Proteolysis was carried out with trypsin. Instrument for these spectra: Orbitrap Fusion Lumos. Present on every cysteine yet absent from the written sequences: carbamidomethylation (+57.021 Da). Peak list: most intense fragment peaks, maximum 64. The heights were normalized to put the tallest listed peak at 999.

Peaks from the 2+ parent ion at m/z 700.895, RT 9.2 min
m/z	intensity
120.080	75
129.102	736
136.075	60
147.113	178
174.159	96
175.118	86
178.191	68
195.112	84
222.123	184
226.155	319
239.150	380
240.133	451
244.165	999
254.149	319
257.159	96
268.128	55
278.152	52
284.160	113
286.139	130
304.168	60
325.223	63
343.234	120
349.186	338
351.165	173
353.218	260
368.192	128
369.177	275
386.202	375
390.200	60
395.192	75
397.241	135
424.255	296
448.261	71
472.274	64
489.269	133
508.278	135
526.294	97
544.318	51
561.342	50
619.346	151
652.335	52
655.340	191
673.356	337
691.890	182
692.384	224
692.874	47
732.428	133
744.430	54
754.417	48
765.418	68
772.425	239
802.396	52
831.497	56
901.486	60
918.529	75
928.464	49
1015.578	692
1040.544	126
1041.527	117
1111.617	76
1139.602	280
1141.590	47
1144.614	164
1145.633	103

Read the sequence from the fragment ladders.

For the precursor at m/z 700.895 in charge state 2+, the neutral mass is 1399.775 Da.

Take water plus a proton (19.018) as the start and read the y series from the C-terminus:
y1 147.113: +128.095 = K
y2 244.165: +97.052 = P
y3 343.234: +99.069 = V
y4 472.274: +129.040 = E
y5 619.346: +147.072 = F
y6 732.428: +113.082 = L/I
y7 831.497: +99.069 = V
y8 918.529: +87.032 = S
y9 1015.578: +97.049 = P
y10 1144.614: +129.036 = E
From the last y ion up to MH+: 256.17 = a gap that fits K + Q (order open)

The b ions, taken from the N-terminus, build up from a proton (1.007):
b2 257.159: +256.152 = a gap that fits K + Q (order open)
b3 386.202: +129.043 = E

Result: [gap 256.152]EPSVLFEVPK, incomplete where a mass is shown. Read L as L or I.

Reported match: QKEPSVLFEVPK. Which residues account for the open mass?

256.152: QK, 256.154 by calculation
The whole peptide comes to 1399.771 Da, against 1399.775 measured.

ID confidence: secure
Fragment ions:
- y2, 244.165
- y1-H2O, 129.102
- y9, 1015.578
- b2-NH3, 240.133
- b2-H2O, 239.150
- b3, 386.202
- int PSVLFE, 673.356
- y2-H2O, 226.155
- b10-H2O, 1139.602
- b3-NH3, 369.177
- precursor-NH3²⁺, 692.384
- precursor-H2O²⁺, 691.890
- y1, 147.113
- y10, 1144.614
- y5, 619.346
- int PSVL, 397.241
- y6, 732.428
- int VLFE, 489.269
- b3-H2O, 368.192
- b9-H2O, 1040.544
- y3, 343.234
- b9-NH3, 1041.527
- int PSV, 284.160
- b2, 257.159
- y8, 918.529
- Imm-F, 120.080
- b7-NH3, 765.418
- y4, 472.274
- y3-H2O, 325.223
- int LFE, 390.200
- y7, 831.497
- b6-NH3, 652.335